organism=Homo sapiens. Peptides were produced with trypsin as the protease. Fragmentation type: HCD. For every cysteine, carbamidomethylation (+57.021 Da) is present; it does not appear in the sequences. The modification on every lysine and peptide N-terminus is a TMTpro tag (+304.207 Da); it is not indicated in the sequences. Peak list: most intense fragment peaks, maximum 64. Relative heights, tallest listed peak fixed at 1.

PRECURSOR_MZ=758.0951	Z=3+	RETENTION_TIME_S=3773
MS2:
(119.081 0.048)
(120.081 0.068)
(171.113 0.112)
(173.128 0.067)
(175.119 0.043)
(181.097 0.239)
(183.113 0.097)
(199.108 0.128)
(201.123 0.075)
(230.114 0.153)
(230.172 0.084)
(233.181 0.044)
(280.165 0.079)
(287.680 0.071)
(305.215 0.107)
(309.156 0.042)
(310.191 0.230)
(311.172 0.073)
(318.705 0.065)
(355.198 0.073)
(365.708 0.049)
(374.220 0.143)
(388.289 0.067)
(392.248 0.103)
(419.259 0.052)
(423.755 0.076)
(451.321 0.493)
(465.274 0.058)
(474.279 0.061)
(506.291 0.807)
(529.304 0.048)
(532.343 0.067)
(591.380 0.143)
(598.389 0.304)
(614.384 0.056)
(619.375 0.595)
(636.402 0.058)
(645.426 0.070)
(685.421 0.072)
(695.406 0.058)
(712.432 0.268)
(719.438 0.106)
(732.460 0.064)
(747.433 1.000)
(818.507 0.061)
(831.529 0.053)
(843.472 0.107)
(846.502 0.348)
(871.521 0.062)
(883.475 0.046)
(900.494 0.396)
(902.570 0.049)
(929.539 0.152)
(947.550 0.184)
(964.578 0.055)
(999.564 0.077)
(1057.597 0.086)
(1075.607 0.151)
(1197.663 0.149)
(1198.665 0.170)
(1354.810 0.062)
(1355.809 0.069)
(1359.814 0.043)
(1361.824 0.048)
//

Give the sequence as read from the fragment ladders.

Neutral mass 2271.263 Da (precursor m/z 758.0951, 3+).

Series: y; read from: C-terminus; start: water plus a proton (19.018):
y1 451.321: +432.303 = K(+304.21)
y2 598.389: +147.068 = F
y3 712.432: +114.043 = N
y4 843.472: +131.040 = M
y5 900.494: +57.022 = G
y6 999.564: +99.070 = V
y8 1197.663: +198.099 = perhaps P + T (order unknown)
Final y -> MH+: 1074.61 = a stretch of undetermined residues

Series: b; read from: N-terminus; start: a proton (1.007):
b1 392.248: +391.241 = S with the terminal +304.21
b2 506.291: +114.043 = N
b3 619.375: +113.084 = L/I
b4 747.433: +128.058 = Q
b5 846.502: +99.069 = V
b6 947.550: +101.048 = T
b7 1075.607: +128.057 = Q

Result: SNLQVTQ{198.099}VGMNFK, incomplete where a mass is shown. Read L as L or I.

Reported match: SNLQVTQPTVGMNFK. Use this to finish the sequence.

PT weighs 198.100, for the gap of 198.099.
Peptide mass: 2271.254 Da (calculated).

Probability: 0.99
Matched peaks: 120.081 [imm(F)], 171.113 [PT-CO internal], 173.128 [VT-CO internal], 181.097 [PT-H2O internal], 183.113 [VT-H2O internal], 199.108 [PT internal], 201.123 [VT internal], 230.114 [TQ internal], 305.215 [tag ion], 355.198 [PTVG internal], 392.248 [b1], 451.321 [y1], 506.291 [b2], 591.380 [a3], 598.389 [y2], 619.375 [b3], 695.406 [y3-NH3], 712.432 [y3], 719.438 [a4], 747.433 [b4], 818.507 [a5], 843.472 [y4], 846.502 [b5], 883.475 [y5-NH3], 900.494 [y5], 929.539 [b6-H2O], 947.550 [b6], 999.564 [y6], 1057.597 [b7-H2O], 1075.607 [b7], 1197.663 [y8], 1198.665 [y8 13C]